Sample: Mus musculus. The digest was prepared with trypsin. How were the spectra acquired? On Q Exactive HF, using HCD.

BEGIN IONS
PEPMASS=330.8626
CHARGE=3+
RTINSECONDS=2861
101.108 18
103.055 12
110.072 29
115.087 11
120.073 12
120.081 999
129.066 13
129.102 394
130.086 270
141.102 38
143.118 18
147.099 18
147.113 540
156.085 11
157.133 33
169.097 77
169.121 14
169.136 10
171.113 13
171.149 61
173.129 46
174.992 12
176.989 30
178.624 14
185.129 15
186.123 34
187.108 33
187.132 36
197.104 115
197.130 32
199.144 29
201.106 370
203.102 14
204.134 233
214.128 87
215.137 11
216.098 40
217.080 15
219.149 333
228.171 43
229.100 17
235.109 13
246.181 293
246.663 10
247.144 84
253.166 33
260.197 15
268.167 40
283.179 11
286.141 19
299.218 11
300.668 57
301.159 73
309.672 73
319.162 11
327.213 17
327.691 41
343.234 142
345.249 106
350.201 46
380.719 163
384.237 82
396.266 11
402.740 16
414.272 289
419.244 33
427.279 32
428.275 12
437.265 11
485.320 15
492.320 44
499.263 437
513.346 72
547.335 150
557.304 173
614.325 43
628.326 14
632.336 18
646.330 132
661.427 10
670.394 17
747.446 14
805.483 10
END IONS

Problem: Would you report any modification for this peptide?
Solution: No.

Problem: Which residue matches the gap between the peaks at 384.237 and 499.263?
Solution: gap=115.026; residue=aspartate (D); residue mass=115.027

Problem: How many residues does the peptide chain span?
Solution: It contains 9 residues.

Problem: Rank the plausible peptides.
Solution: GRIGDFVVK [near certain]

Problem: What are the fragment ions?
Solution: 101.108 imm(K), 120.081 imm(F), 129.102 y1-18, 130.086 y1-17, 143.118 internal-IG-28, 147.113 y1, 171.113 internal-IG, 171.149 internal-VV-28, 173.129 y3^2, 197.104 b2-17, 199.144 internal-VV, 214.128 b2, 219.149 internal-FV-28, 228.171 y2-18, 246.181 y2, 246.663 y4^2, 247.144 internal-FV, 286.141 internal-IGD, 299.218 a3, 327.213 b3, 345.249 y3, 380.719 y7-17^2, 384.237 b4, 492.320 y4, 499.263 b5, 628.326 b6-18, 646.330 b6